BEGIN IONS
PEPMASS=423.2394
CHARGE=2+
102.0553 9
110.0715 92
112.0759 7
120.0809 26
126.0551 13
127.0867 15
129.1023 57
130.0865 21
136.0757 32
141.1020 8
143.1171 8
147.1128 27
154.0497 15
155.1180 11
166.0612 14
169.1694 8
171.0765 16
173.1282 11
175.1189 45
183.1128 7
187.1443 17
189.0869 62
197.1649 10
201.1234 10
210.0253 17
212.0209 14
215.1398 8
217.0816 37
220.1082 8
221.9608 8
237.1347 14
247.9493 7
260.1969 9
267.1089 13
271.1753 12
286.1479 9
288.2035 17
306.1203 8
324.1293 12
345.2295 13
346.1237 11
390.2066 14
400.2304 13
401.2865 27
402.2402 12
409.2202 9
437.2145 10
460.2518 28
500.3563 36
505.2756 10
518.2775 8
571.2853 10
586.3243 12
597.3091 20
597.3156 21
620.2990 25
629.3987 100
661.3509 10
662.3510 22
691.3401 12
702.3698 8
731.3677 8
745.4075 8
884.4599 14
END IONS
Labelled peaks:
y5+: 629.3987
a2+: 189.0869
y1+: 175.1189
b2+: 217.0816
y4+: 500.3563
y3+: 401.2865
y2+: 288.2035
y2-NH3+: 271.1753
b3+: 346.1237
immonium E: 102.0553
Call: SEEVILR, probability 98%
Molecular formula: C36H64N10O13; Calculated mass: 844.4654 Da; Explained intensity: 30%; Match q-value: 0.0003; Measured neutral mass: 844.464 Da; Order not shown by the fragments: S1-E2

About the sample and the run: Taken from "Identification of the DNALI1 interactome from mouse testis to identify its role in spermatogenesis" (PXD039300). This sample is of Mus musculus origin. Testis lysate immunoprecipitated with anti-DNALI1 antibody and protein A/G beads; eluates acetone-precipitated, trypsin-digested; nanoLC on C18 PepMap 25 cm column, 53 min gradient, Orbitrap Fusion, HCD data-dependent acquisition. Sample conditions: material: testis; genotype: wild type; treatment: anti-DNALI1 immunoprecipitation; extract: anti-DNALI1 immunoprecipitate; method: Orbitrap Fusion HCD DDA. Enzyme: trypsin. Fragments with a clear isotope pattern were recalculated as singly charged ions.